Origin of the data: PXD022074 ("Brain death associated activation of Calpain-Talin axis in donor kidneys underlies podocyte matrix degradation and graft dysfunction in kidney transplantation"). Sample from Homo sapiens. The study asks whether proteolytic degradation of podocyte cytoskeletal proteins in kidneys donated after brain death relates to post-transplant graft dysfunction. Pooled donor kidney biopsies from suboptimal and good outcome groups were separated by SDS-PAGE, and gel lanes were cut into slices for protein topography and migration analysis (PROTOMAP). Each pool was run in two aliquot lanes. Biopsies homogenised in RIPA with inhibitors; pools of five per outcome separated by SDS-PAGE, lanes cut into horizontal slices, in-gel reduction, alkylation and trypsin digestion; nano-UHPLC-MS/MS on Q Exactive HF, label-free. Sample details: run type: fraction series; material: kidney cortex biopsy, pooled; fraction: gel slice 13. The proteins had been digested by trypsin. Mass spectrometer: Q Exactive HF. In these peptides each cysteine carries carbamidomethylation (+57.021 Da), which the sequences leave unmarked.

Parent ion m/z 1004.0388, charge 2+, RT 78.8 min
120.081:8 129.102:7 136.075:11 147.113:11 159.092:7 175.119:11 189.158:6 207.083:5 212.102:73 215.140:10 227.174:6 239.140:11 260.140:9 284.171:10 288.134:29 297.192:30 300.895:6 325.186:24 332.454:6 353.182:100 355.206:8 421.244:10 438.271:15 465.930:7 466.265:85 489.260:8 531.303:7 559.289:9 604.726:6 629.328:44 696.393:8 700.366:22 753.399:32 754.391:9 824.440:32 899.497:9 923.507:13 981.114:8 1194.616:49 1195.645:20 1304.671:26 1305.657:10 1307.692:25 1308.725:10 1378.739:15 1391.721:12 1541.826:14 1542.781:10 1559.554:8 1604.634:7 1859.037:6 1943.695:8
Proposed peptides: {"(+27.99)-IPNIYAIGDVVAGPMLAHK": "very likely, 90%"}
Modified residues: formylation on the N-terminus
Molecular formula: C92H147N23O25S
Bond coverage: 13 of 18
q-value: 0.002
Species: Homo sapiens
Precursor neutral mass: 2006.063 Da
Order not fixed by the main ion series: I1-P2, G8-V10, P14-L16
Peak assignments:
y1-H2O: 129.102
imm. Y: 136.075
y1: 147.113
internal PN: 212.102
b2: 239.140
y2: 284.171
a3: 325.186
b3: 353.182
y3: 355.206
a4: 438.271
b4: 466.265
internal PNIYA: 559.289
b5: 629.328
y6: 696.393
b6: 700.366
y7: 753.399
y8: 824.440
y9: 923.507
y12: 1194.616
y13: 1307.692
y14: 1378.739
b14-NH3: 1391.721
y15: 1541.826